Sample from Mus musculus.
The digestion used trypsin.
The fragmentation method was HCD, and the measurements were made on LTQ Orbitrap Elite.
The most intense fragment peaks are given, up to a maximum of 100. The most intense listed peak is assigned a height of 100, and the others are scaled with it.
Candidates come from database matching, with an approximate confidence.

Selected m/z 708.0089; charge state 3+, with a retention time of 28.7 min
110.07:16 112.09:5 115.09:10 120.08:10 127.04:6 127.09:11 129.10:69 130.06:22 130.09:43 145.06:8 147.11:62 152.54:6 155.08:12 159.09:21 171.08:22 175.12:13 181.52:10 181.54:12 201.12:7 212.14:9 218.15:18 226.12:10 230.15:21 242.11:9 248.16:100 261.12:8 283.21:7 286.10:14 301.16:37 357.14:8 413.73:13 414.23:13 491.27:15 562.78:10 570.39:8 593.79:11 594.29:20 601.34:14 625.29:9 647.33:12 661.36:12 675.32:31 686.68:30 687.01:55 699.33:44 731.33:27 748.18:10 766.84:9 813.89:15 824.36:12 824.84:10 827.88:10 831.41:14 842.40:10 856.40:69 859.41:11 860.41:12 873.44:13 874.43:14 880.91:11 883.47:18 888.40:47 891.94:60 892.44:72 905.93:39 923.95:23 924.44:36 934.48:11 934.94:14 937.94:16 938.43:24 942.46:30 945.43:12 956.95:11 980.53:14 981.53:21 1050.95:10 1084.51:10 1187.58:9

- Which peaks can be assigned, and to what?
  [(112.09, "R-NH3 immonium"), (129.10, "y1-H2O"), (130.09, "y1-NH3"), (145.06, "b2"), (147.11, "y1"), (159.09, "W immonium"), (230.15, "y2-H2O"), (248.16, "y2"), (301.16, "b3"), (625.29, "b11++"), (647.33, "a6"), (661.36, "y6"), (675.32, "b6"), (686.68, "parent-CH4SO+++"), (687.01, "parent-CH4SO+++ isotope"), (731.33, "b13++"), (766.84, "b14++"), (831.41, "a8"), (859.41, "b8"), (860.41, "b8 isotope"), (873.44, "y8"), (888.40, "b16++"), (937.94, "b17++")]

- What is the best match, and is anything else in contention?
  SGRPYNPSM[+15.9949]SRPDAWGVTK [0.90] or SGRPYNP[+15.9949]SMSRPDAWGVTK [0.05]

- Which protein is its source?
  Betaine--homocysteine S-methyltransferase 1 (Bhmt, O35490), residues 359 to 377.